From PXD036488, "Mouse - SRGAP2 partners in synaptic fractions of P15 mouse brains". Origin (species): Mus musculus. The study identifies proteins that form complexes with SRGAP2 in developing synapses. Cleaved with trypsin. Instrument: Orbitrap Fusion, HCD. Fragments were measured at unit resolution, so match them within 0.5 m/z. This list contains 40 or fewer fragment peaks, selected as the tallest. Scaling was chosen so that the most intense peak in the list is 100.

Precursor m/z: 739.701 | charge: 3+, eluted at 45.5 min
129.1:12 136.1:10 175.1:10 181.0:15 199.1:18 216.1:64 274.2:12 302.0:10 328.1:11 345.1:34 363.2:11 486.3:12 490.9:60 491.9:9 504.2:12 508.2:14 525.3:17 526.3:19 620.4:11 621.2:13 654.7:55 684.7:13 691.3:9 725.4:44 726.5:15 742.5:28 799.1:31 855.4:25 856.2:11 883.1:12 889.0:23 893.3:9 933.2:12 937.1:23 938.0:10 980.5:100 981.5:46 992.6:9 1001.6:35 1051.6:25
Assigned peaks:
mz,ion
175.1,y1
274.2,y2
725.4,y6
363.2,y6++
980.5,y9
490.9,y9++
1051.6,y10
526.3,y10++
620.4,y12++
684.7,y13++
742.5,y14++
799.1,y15++
855.4,y16++
937.1,y17++
1001.6,y18++
216.1,b2
345.1,b3
508.2,b4
621.2,b5
992.6,y18-H2O++
328.1,b3-NH3
136.1,immonium Y
726.5,y6 isotope
981.5,y9 isotope
Candidates:
1. SQEYLLDEGMAPGTPPKEVR, firm, 99%
Mods: none; Molecular formula: C96H153N25O33S; Bonds covered: 12 of 19; From protein: Caskin-1 (Caskin1, Q6P9K8); Residues: 728-747; Protein's organism: Mus musculus; Neutral mass: 2216.081 Da